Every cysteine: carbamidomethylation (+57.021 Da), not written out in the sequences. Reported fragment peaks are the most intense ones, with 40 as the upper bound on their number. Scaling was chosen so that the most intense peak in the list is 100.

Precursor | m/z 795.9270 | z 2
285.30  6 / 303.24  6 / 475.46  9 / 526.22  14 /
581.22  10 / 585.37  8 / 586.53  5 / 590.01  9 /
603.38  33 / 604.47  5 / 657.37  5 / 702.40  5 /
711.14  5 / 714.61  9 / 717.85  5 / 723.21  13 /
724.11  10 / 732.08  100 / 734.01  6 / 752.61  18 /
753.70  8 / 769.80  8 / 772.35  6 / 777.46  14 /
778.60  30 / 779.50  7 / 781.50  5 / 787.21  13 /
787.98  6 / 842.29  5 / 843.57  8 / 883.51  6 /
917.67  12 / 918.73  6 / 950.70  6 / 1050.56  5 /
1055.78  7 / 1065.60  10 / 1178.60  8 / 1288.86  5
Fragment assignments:
m/z 303.24: y2 +RK
m/z 603.38: y5 +GNE
m/z 917.67: y7 +WK
m/z 1178.60: y9 +NF
m/z 590.01: y9++
m/z 711.14: y11++ +LE
m/z 1288.86: b11
m/z 723.21: b12++ +R
m/z 285.30: y2-H2O
m/z 585.37: y5-H2O
m/z 657.37: b6-NH3
m/z 842.29: b7-H2O
m/z 843.57: b7-NH3
m/z 787.21: prec-H2O++
m/z 604.47: y5 13C
m/z 918.73: y7 13C
Top hit: GILENFWKGNERK, probability 99%
Formula: C72H111N21O20 | Calculated mass: 1589.8314 Da | Mass error: +5.0 ppm | Explained intensity: 32% | Bonds covered: 6 of 12 | Source protein: Nitrogenase molybdenum-iron protein beta chain (GGE66_006885, A0A7W9ZZT6) | Location: 206-218 | Organism: Rhizobium leguminosarum | Measured neutral mass: 1589.839 Da

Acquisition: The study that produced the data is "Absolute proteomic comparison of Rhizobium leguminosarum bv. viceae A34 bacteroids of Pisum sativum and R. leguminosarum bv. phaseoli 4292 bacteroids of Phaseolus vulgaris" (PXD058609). Bacteroids purified from nodules, proteins acetone-precipitated, reduced, alkylated, digested with trypsin/Lys-C, spiked with Hi3 Phos B standard; nanoACQUITY UPLC 100 min gradient, LTQ-Orbitrap. Sample details: material: root nodule bacteroids. enzyme=trypsin. Acquisition: CID on LTQ Orbitrap. Expect fragment mass errors of up to 0.5 m/z.